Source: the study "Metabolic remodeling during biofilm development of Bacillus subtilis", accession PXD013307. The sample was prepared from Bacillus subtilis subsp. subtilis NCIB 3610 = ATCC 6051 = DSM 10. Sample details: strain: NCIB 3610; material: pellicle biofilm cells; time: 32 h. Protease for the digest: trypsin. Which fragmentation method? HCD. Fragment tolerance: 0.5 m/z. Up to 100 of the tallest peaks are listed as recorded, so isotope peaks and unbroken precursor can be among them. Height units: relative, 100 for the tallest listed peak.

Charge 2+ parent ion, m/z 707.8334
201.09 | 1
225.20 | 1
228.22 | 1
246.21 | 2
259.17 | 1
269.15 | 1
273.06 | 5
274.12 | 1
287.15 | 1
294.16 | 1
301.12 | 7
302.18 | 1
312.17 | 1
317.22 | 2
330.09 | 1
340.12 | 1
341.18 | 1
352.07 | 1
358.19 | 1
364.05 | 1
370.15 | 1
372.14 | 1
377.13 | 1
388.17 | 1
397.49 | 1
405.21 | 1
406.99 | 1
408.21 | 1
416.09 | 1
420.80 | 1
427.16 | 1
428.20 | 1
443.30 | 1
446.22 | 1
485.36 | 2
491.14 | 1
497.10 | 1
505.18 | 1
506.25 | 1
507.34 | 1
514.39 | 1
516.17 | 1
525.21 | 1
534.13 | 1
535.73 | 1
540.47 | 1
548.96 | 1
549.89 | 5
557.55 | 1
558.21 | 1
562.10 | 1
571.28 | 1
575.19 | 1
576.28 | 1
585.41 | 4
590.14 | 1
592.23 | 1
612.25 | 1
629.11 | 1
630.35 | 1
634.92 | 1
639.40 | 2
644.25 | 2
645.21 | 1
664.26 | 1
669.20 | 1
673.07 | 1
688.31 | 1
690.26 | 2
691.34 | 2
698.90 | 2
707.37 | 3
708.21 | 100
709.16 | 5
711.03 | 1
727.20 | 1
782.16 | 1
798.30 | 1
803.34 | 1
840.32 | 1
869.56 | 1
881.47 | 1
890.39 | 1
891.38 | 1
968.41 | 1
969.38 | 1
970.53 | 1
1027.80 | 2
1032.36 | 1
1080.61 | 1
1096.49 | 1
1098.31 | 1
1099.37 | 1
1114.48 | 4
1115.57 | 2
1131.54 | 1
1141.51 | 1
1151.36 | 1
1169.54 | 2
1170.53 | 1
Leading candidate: HYSHSDIEEAVK, secure
Modifications: none
Precursor error: -0.1 ppm
Cleavages seen: 10 of 11
Cleavage: one end was not made by the enzyme
Residues whose order the peaks leave open: V11-K12
Explained peaks: 228.22: y2-H2O, 246.21: y2, 273.06: a2, 301.12: b2, 317.22: y3, 370.15: b3-H2O, 388.17: b3, 420.80: b7++, 446.22: y4, 485.36: b8++, 507.34: b4-H2O, 514.39: y9++, 525.21: b4, 549.89: b9++, 575.19: y5, 585.41: b10++, 612.25: b5, 639.40: y11++, 688.31: y6, 698.90: precursor-H2O++, 727.20: b6, 803.34: y7, 840.32: b7, 890.39: y8, 891.38: y8 isotope, 969.38: b8, 970.53: b8 isotope, 1096.49: y10-H2O, 1098.31: b9, 1099.37: b9 isotope, 1114.48: y10, 1115.57: y10 isotope, 1169.54: b10, 1170.53: b10 isotope